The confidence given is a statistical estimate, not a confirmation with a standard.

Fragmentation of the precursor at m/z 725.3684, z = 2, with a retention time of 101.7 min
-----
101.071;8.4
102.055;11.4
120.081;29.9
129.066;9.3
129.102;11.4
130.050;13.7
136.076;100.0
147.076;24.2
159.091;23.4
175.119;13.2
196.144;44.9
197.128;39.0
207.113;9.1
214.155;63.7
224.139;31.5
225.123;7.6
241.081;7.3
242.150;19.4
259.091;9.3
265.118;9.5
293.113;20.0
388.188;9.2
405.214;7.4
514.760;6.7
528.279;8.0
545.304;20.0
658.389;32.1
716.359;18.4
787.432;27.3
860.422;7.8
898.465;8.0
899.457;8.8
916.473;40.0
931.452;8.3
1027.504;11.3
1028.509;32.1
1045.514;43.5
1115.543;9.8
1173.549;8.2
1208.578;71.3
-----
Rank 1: QLYEEEIRELQ
ID confidence: 0.99
PTMs: none
Molecular formula: C63H100N16O23
Theoretical neutral mass: 1448.7147 Da
Explained intensity: 72%
Protein match: Keratin, type II cytoskeletal 8 (KRT8, P05787)
Position in protein: 226-236
Explained peaks:
y1	147.076
y4	545.304
y5	658.389
y6	787.432
y7	916.473
y8	1045.514
y9	1208.578
b2	242.150
b3	405.214
y1-H2O	129.066
y1-NH3	130.050
y4-NH3	528.279
y7-H2O	898.465
y8-H2O	1027.504
b2-H2O	224.139
b2-NH3	225.123
b3-NH3	388.188
b9-NH3	1173.549
a1	101.071
a2	214.155
precursor-H2O++	716.359
internal EE-H2O	241.081
internal EE	259.091
internal YE-CO	265.118
internal YE	293.113
E immonium	102.055
Y immonium	136.076

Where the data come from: The material is from Homo sapiens. Fragmentation type: HCD.